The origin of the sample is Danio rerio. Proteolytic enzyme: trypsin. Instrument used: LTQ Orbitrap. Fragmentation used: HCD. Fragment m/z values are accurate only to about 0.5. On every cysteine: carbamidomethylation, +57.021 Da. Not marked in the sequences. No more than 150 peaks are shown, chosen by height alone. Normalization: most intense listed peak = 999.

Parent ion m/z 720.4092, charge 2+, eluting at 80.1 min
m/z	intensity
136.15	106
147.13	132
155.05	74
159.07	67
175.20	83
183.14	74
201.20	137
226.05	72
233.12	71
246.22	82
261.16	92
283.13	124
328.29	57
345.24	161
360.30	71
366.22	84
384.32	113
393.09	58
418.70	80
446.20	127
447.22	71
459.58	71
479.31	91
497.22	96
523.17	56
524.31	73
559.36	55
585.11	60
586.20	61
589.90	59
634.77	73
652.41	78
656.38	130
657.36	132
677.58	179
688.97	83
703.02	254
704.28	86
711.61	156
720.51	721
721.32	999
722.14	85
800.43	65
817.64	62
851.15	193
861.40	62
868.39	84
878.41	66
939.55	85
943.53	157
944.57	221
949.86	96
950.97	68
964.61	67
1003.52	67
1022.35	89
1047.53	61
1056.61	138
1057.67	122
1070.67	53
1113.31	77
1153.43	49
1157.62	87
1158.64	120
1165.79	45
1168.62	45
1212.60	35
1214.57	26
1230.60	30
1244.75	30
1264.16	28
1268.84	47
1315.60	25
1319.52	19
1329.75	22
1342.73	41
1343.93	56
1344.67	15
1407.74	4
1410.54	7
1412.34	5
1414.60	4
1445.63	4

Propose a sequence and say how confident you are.
PGQTIGDVLLTPTK
Conf.: secure

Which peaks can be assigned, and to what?
y(1) = 147.13 | b(2) = 155.05 | b(3) = 283.13 | y(3) = 345.24 | b(4)-H2O = 366.22 | b(4) = 384.32 | y(4) = 446.20 | b(5)-H2O = 479.31 | b(5) = 497.22 | y(5) = 559.36 | precursor-H2O^2 = 711.61 | y(9) = 943.53 | y(10) = 1056.61 | y(11) = 1157.62 | y(13) = 1342.73

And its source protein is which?
Trifunctional purine biosynthetic protein adenosine-3 isoform X1 (gart, A0AC58JEW7), residues 648 to 661.

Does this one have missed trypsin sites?
None were missed.